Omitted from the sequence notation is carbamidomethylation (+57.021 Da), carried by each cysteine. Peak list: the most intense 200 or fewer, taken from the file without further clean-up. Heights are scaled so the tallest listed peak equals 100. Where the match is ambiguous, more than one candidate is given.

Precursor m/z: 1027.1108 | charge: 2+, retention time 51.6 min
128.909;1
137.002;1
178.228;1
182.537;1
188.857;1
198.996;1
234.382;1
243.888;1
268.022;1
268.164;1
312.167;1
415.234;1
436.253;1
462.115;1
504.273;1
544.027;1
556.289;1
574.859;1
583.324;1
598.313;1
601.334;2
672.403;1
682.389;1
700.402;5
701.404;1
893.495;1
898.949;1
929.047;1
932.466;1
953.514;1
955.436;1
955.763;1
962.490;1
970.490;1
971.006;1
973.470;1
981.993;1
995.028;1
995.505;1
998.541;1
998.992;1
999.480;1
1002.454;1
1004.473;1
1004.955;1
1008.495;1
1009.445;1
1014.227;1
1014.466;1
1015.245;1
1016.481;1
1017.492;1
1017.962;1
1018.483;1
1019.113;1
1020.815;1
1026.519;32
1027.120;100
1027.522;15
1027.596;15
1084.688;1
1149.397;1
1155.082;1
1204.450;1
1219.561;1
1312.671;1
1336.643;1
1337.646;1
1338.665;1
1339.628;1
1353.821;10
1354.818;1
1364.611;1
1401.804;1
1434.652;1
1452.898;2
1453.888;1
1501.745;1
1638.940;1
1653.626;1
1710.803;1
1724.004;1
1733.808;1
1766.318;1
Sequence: PVAFSVVPTAAAAVSLKVVAR (0.90)
Elemental formula: C95H161N25O25
Monoisotopic mass: 2052.2095 Da
Cleavages seen: 6 of 20
Labelled peaks: 268.16 b3, 415.23 b4, 583.32 b6-H2O, 601.33 b6, 682.39 b7-H2O, 700.40 b7, 701.40 b7 M+1, 929.05 y19^2, 1084.69 y11, 1353.82 y14, 1354.82 y14 M+1, 1452.90 y15

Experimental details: Experimental condition: run type: standard. The spectra were recorded with HCD fragmentation. Material: synthetic peptides.